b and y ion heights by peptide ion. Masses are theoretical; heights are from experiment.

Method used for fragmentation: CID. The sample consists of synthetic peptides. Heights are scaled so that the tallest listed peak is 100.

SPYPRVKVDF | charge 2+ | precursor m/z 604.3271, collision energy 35
185.092 (2) "b(2)"
281.113 (12) "y(2)"
301.158 (1) "b(5)^2"
304.176 (1) "y(5)^2"
348.155 (6) "b(3)"
380.182 (2) "y(3)"
382.227 (1) "y(6)^2"
414.740 (4) "b(7)^2"
430.753 (3) "y(7)^2"
445.208 (1) "b(4)"
464.274 (27) "b(8)^2"
508.277 (11) "y(4)"
512.285 (33) "y(8)^2"
521.788 (100) "b(9)^2"
560.811 (11) "y(9)^2"
607.345 (1) "y(5)"
700.378 (4) "b(6)"
763.446 (1) "y(6)"
828.473 (15) "b(7)"
860.499 (24) "y(7)"
927.541 (10) "b(8)"
1023.562 (8) "y(8)"
1042.568 (3) "b(9)"
1120.615 (1) "y(9)"

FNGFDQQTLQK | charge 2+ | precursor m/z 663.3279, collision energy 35
262.119 (22) "b(2)"
275.171 (14) "y(2)"
309.184 (1) "y(5)^2"
319.140 (15) "b(3)"
373.214 (1) "y(6)^2"
388.255 (20) "y(3)"
430.727 (2) "y(7)^2"
466.208 (8) "b(4)"
489.303 (53) "y(4)"
532.772 (13) "y(9)^2"
581.235 (28) "b(5)"
589.794 (22) "y(10)^2"
617.362 (37) "y(5)"
709.294 (6) "b(6)"
745.420 (52) "y(6)"
837.353 (12) "b(7)"
860.447 (92) "y(7)"
938.400 (6) "b(8)"
1007.516 (26) "y(8)"
1051.484 (11) "b(9)"
1064.537 (100) "y(9)"
1178.580 (6) "y(10)"
1179.543 (21) "b(10)"

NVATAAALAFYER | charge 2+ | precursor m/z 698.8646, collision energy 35
214.119 (4) "b(2)"
285.156 (5) "b(3)"
304.162 (10) "y(2)"
386.203 (5) "b(4)"
435.229 (1) "y(7)^2"
457.241 (4) "b(5)"
467.225 (43) "y(3)"
506.267 (1) "y(9)^2"
528.278 (12) "b(6)"
556.790 (1) "y(10)^2"
592.309 (4) "y(11)^2"
599.315 (18) "b(7)"
614.293 (100) "y(4)"
685.330 (78) "y(5)"
712.399 (24) "b(8)"
783.436 (63) "b(9)"
798.414 (50) "y(6)"
869.452 (38) "y(7)"
930.504 (32) "b(10)"
940.489 (38) "y(8)"
1011.526 (18) "y(9)"
1093.568 (13) "b(11)"
1112.573 (20) "y(10)"
1183.611 (30) "y(11)"
1222.610 (7) "b(12)"

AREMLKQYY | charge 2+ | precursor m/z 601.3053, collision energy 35
182.081 (7) "y(1)"
228.146 (3) "b(2)"
301.153 (1) "y(4)^2"
301.160 (1) "b(5)^2"
345.145 (36) "y(2)"
357.188 (5) "b(3)"
365.207 (5) "b(6)^2"
429.237 (21) "b(7)^2"
473.203 (7) "y(3)"
488.229 (32) "b(4)"
510.768 (91) "b(8)^2"
565.787 (1) "y(8)^2"
601.298 (1) "y(4)"
601.313 (1) "b(5)"
714.382 (4) "y(5)"
729.408 (100) "b(6)"
845.423 (2) "y(6)"
857.466 (60) "b(7)"
974.465 (2) "y(7)"
1020.530 (1) "b(8)"

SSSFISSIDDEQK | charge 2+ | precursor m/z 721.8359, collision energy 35
262.103 (1) "b(3)"
275.171 (2) "y(2)"
374.180 (1) "y(6)^2"
404.214 (3) "y(3)"
409.172 (7) "b(4)"
461.212 (1) "y(8)^2"
517.754 (1) "y(9)^2"
519.241 (10) "y(4)"
522.256 (24) "b(5)"
591.288 (9) "y(10)^2"
609.288 (9) "b(6)"
634.268 (42) "y(5)"
678.320 (7) "y(12)^2"
696.320 (3) "b(7)"
747.352 (15) "y(6)"
809.404 (5) "b(8)"
834.384 (36) "y(7)"
921.416 (100) "y(8)"
924.431 (5) "b(9)"
1034.500 (27) "y(9)"
1039.458 (4) "b(10)"
1168.500 (3) "b(11)"
1181.568 (5) "y(10)"
1268.600 (3) "y(11)"
1296.559 (5) "b(12)"

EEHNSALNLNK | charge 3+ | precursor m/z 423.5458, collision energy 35
131.081 (1) "y(2)^2"
147.113 (1) "y(1)"
187.624 (1) "y(3)^2"
198.579 (1) "b(3)^2"
244.645 (10) "y(4)^2"
255.601 (1) "b(4)^2"
259.092 (1) "b(2)"
261.156 (6) "y(2)"
301.187 (26) "y(5)^2"
334.635 (10) "b(6)^2"
336.706 (2) "y(6)^2"
374.240 (24) "y(3)"
380.222 (1) "y(7)^2"
391.177 (8) "b(7)^2"
396.151 (1) "b(3)"
437.243 (1) "y(8)^2"
448.199 (1) "b(8)^2"
488.283 (100) "y(4)"
504.741 (1) "b(9)^2"
505.773 (2) "y(9)^2"
510.194 (1) "b(4)"
570.294 (1) "y(10)^2"
597.226 (1) "b(5)"
601.367 (62) "y(5)"
668.263 (6) "b(6)"
672.404 (2) "y(6)"
759.436 (1) "y(7)"
781.348 (1) "b(7)"
895.390 (1) "b(8)"